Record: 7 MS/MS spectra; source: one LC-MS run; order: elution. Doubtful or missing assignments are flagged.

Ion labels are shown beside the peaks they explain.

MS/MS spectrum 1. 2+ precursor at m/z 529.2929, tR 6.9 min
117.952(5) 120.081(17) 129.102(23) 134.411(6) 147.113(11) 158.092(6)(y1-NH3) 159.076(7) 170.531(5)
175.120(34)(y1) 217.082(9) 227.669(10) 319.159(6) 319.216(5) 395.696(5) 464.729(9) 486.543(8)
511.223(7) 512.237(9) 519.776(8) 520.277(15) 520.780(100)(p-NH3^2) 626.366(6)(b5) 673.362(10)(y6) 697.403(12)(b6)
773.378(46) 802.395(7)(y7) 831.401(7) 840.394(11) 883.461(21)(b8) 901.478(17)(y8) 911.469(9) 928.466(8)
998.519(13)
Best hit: RVEQLAGER
Conf.: highly likely
Competing matches: none
Molecular formula: C43H76N16O15; Precursor mass error: +3.4 ppm; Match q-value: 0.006

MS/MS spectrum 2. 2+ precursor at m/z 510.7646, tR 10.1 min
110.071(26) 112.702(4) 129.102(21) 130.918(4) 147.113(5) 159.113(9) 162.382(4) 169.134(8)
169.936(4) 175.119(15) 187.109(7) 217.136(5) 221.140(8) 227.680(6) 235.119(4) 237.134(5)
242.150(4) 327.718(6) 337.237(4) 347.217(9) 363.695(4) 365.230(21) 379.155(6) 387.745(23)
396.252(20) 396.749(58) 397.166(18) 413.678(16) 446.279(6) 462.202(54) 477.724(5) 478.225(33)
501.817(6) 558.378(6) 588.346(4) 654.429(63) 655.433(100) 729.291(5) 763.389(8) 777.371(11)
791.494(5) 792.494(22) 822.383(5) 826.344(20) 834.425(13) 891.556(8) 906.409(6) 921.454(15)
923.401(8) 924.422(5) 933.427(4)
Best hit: unidentified

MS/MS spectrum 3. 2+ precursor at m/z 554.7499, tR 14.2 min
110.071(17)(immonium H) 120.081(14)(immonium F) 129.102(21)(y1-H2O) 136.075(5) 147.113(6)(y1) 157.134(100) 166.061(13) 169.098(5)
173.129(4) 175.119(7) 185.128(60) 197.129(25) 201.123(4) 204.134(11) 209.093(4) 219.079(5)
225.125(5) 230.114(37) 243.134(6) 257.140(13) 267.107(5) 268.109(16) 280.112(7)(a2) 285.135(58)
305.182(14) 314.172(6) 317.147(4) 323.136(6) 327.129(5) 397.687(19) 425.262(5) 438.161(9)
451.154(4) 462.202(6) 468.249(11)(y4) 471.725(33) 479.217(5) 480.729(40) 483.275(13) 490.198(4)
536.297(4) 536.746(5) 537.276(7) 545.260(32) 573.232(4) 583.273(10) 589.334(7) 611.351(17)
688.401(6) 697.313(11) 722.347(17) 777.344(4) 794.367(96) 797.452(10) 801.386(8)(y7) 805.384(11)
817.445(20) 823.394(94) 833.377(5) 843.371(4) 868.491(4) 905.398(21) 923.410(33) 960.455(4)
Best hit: C[+57.0215]FFEGSHPK
Conf.: less likely
Competing matches: none
Likely co-fragmented peptide: AIEPNDYTGK/2 at m/z 554.27, with b2 185.128, y2 204.134, y3 305.182, b3 314.172, y5 583.273, y6 697.313, y7 794.367, y8 923.410

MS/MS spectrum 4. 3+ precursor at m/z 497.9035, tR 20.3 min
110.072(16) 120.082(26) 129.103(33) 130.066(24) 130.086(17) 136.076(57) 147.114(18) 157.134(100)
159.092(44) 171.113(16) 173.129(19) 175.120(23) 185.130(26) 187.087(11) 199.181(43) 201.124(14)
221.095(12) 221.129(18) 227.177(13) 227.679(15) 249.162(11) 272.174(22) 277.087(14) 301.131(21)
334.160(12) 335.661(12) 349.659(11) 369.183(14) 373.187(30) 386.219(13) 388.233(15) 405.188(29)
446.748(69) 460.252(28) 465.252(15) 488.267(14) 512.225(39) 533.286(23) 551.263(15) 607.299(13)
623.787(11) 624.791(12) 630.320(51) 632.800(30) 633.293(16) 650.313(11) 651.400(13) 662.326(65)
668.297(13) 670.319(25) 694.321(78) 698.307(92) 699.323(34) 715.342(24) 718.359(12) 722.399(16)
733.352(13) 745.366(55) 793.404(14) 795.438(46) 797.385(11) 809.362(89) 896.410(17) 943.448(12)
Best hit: unknown

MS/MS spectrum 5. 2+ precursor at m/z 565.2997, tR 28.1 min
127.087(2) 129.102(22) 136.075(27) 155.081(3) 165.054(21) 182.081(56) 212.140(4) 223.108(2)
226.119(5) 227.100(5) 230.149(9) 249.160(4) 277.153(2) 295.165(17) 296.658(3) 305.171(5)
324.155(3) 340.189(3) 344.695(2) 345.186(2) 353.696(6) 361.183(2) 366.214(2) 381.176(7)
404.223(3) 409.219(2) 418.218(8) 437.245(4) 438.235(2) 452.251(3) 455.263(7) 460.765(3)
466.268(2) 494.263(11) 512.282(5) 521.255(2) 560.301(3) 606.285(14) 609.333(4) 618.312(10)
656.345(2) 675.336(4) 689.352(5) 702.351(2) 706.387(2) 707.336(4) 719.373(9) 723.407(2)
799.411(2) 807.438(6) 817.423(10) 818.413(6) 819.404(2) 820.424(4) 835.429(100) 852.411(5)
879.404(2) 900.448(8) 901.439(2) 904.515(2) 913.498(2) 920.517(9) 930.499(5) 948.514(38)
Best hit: no confident match

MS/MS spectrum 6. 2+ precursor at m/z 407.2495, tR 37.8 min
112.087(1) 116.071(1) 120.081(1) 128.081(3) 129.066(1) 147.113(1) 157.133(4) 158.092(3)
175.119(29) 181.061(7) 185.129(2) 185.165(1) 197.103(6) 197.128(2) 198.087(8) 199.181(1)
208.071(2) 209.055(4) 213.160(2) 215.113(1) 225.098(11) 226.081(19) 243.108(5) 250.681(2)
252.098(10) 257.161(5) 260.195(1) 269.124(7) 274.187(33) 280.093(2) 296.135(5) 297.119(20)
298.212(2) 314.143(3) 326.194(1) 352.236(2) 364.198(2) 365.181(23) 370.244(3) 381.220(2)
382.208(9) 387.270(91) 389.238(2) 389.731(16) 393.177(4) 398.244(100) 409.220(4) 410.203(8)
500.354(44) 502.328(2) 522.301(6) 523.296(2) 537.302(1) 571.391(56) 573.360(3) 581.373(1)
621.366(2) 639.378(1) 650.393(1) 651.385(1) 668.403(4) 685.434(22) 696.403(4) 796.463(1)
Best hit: no peptide assigned

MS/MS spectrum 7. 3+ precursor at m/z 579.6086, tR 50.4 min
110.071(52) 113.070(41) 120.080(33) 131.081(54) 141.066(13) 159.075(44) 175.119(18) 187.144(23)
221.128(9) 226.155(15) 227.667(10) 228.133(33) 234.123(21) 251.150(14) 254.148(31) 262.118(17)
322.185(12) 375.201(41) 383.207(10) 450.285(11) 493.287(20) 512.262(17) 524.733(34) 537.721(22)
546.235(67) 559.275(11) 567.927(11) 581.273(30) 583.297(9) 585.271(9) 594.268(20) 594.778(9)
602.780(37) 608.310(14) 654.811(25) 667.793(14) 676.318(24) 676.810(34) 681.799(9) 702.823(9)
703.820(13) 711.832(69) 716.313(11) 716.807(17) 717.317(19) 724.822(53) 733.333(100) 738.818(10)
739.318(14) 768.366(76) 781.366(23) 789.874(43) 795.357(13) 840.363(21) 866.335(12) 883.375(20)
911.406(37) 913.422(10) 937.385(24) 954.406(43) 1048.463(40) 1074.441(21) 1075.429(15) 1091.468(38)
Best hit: unassigned

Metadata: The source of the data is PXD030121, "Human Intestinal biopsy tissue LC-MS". Organism(s): Homo sapiens. The sample: material: colon biopsy tissue; clinical group: severe ulcerative colitis; treatment: none (no infliximab history). The proteins had been digested by trypsin. Instrument and fragmentation method: Orbitrap Exploris 480, HCD.